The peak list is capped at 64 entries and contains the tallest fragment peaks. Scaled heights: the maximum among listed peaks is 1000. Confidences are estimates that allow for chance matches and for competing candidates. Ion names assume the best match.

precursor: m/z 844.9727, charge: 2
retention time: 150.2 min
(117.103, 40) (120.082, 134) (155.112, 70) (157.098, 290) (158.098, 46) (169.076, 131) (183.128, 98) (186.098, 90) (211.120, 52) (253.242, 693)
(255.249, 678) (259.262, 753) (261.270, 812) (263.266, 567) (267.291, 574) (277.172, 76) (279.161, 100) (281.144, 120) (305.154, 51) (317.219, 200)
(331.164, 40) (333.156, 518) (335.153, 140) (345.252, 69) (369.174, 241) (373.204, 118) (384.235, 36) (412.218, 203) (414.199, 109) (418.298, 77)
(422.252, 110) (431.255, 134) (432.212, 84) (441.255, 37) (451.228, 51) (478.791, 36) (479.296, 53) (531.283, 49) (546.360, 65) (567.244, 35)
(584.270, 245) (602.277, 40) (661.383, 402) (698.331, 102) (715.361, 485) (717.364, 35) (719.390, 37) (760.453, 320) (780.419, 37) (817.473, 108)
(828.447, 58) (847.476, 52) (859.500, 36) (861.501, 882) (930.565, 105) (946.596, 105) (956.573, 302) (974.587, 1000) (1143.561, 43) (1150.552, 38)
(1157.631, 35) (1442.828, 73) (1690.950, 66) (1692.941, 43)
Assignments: 412.22 (internal PSVQ), 414.20 (y4-H2O), 418.30 (b1), 432.21 (y4), 531.28 (y5), 546.36 (b3), 584.27 (internal PSVQGD), 661.38 (b4), 698.33 (y7-NH3), 715.36 (y7), 760.45 (b5), 828.45 (y8), 861.50 (b6), 946.60 (a7), 956.57 (b7-H2O), 974.59 (b7), 1442.83 (b12)
Peptide candidates:
1. (tmtpro)-LGADVTLPSVQGDL, probability 99%
Mods: a TMTpro tag on the N-terminus; Backbone bonds with an ion: 9 of 13; Protein: Protein AHNAK2 isoform X2 (Ahnak2, A0A9J7FZR3); Observed mass: 1687.931 Da; Cleavage: one end was not made by the enzyme

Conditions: The sample comes from Cricetulus griseus. Conditions of this sample: run type: fraction series; strain: CHO-K1 GS; material: cells; extract: tryptic peptides, high pH reversed-phase fraction; fraction: fraction 2. Digestion enzyme: trypsin. Source instrument: timsTOF Pro.